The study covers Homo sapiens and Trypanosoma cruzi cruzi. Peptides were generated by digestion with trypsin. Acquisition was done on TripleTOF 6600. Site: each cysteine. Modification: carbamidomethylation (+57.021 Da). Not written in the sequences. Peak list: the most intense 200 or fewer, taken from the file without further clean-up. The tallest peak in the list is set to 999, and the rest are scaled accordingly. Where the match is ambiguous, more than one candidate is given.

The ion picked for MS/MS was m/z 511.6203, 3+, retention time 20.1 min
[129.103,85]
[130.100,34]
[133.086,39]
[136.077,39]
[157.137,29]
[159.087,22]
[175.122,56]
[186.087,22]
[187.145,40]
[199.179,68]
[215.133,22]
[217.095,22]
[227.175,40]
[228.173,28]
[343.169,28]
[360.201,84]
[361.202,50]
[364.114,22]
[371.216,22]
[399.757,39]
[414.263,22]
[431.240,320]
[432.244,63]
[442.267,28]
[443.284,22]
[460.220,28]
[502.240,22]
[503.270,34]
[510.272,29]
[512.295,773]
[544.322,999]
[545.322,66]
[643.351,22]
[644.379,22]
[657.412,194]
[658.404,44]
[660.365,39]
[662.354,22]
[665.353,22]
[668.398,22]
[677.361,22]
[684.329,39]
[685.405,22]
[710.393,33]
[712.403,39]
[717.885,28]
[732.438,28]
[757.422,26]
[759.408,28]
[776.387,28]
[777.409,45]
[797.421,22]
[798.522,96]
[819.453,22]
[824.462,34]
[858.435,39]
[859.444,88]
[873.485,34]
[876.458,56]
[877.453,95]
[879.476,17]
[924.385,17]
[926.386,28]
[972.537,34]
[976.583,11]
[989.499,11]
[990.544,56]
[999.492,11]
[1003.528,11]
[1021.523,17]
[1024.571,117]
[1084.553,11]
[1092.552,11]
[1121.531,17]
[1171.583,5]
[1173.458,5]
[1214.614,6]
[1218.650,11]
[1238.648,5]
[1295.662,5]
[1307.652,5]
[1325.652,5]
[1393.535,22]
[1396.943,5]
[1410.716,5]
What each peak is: 175.122 y1 +R, 360.201 y3 +NA, 431.240 y4 +A, 544.322 y5 +L, 657.412 y6 +I, 873.485 y8 +DT, 228.173 b2 +VK, 876.458 b8, 371.216 y7-17^2+, 643.351 b6-17, 186.087 internal-AN, 227.175 internal-IL, 432.244 y4 isotope, 545.322 y5 isotope
Sequence: VKTLAM[Oxidation]DTILANAR
Assignment confidence: 0.98
Modified residues: oxidation on M6 | Precursor mass error: -0.1 ppm | Backbone bonds with an ion: 7 of 13 | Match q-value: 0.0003 | Protein: Glucosamine-6-phosphate deaminase 1 (GNPDA1, P46926) | Species: Homo sapiens | Stretches of unproven order: V1-K2, T3-M6, D7-T8, N12-A13